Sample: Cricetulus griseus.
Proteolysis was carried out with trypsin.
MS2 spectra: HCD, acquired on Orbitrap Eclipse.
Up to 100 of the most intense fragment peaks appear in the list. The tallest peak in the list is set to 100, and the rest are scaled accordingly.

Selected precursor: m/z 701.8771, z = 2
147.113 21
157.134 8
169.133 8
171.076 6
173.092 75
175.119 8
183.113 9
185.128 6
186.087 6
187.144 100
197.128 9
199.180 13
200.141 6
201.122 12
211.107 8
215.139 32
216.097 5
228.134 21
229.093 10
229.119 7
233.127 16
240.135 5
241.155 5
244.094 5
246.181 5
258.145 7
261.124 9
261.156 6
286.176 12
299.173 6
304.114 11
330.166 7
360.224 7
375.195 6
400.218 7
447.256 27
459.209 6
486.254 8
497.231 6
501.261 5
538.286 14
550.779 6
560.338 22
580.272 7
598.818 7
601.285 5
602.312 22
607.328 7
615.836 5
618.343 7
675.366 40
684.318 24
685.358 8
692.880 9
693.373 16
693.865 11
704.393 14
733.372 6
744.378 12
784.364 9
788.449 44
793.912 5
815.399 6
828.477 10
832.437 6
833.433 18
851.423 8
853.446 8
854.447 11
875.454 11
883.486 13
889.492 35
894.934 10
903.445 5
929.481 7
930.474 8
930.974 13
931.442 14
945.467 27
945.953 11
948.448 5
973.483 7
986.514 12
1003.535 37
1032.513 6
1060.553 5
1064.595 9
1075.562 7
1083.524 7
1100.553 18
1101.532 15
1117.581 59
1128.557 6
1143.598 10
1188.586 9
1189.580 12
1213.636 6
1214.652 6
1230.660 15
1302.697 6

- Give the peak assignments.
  {"147.113": "y1 +K", "246.181": "y2 +V", "360.224": "y3 +N", "447.256": "y4 +S", "560.338": "y5 +L", "675.366": "y6 +D", "788.449": "y7 +L", "889.492": "y8 +T", "1003.535": "y9 +N", "1117.581": "y10 +N", "1230.660": "y11 +L", "615.836": "y11^2+", "173.092": "b2 +TA", "286.176": "b3 +L", "400.218": "b4 +N", "986.514": "y9-17", "1100.553": "y10-17", "550.779": "y10-17^2+", "1213.636": "y11-17", "607.328": "y11-17^2+", "497.231": "b5-17", "692.880": "p-18^2+", "299.173": "internal ALN", "330.166": "internal TLD"}

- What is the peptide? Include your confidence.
  TALNNTLDLSNVK
Match probability: 99%

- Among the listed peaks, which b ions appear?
  b2, b3 and b4.